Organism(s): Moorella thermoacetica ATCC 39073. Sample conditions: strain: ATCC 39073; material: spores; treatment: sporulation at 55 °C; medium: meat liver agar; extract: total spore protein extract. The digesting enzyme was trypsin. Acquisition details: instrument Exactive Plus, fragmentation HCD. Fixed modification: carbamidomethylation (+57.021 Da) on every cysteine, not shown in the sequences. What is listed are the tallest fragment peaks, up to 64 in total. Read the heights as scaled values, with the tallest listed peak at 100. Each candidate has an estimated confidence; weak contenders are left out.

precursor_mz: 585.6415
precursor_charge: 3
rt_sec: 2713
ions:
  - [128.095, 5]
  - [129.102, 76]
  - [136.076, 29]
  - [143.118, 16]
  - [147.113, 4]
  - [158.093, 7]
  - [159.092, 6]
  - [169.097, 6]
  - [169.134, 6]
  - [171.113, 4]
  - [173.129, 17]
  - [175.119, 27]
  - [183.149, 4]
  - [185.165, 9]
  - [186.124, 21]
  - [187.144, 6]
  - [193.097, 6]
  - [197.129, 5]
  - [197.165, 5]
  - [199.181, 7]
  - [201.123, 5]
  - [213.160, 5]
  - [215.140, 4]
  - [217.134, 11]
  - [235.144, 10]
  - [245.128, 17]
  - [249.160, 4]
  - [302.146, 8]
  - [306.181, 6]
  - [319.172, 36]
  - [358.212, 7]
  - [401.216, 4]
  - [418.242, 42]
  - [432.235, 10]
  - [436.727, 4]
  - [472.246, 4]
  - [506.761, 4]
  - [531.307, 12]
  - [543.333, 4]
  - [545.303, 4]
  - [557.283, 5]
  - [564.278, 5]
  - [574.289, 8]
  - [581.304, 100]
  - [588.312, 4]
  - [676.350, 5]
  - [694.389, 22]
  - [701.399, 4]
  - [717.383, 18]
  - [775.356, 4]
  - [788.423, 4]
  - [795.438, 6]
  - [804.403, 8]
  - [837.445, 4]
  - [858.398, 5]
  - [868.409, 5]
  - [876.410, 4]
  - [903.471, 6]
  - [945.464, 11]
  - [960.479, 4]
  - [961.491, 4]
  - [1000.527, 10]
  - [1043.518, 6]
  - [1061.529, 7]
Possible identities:
  GKPFLTDSNTLYVGSR	99%
Elemental formula: C78H123N21O25 | Calculated monoisotopic mass: 1753.8999 Da | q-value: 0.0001 | Neutral mass: 1753.903 Da
Peaks accounted for:
581.304 → y5
418.242 → y4
319.172 → y3
136.076 → immonium Y
175.119 → y1
694.389 → y6
186.124 → b2
245.128 → y2-NH3
574.289 → internal-PFLTD
302.146 → y3-NH3
1061.529 → b10
358.212 → internal-PFL
158.093 → y1-NH3
1043.518 → b10-H2O
795.438 → y7
187.144 → internal-LT-CO
169.097 → b2-NH3
564.278 → y5-NH3
197.129 → internal-LT-H2O
401.216 → y4-NH3
215.140 → internal-LT
960.479 → b9
543.333 → b5